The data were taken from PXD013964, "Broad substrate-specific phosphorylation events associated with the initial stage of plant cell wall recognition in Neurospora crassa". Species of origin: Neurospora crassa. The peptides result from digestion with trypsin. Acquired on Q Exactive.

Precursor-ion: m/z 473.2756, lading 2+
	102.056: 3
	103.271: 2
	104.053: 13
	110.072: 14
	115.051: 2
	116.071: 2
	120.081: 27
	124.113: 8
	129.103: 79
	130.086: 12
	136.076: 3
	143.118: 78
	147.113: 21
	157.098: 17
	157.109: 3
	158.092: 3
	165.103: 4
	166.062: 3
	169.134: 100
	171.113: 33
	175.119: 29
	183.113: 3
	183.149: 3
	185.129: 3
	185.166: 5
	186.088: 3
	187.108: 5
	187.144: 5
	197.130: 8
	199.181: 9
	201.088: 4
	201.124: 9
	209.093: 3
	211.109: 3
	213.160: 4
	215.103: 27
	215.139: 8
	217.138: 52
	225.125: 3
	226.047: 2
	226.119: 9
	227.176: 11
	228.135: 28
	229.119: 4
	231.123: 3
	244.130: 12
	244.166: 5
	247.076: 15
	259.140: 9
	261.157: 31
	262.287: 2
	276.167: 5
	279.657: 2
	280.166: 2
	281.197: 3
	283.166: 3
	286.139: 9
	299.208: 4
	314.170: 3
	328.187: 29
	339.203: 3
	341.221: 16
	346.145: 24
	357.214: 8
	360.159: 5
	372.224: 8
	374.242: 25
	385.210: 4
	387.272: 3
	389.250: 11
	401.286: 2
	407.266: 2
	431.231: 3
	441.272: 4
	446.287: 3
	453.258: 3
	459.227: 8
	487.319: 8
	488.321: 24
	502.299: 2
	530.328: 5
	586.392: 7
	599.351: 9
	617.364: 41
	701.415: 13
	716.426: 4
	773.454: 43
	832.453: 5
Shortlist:
- IMDVILNK (0.99)
Formula: C42H76N10O12S | Calculated mass: 944.5365 Da | Precursor mass error: +0.2 ppm | Share of listed intensity explained: 35% | Bonds covered: 7 of 7 | Species: Neurospora crassa | Precursor neutral mass: 944.537 Da
Marked peaks: y1 = 147.113, y2 = 261.157, y3 = 374.242, y4 = 487.319, y4^2 = 244.166, y5 = 586.392, y6 = 701.415, y7 = 832.453, b3 = 360.159, b4 = 459.227, y1-18 = 129.103, y1-17 = 130.086, y2-17 = 244.130, y3-17 = 357.214, a2 = 217.138, a4 = 431.231, internal-DVI = 328.187, internal-ILN = 341.221, internal-MDV = 346.145, internal-DVIL = 441.272, imm M = 104.053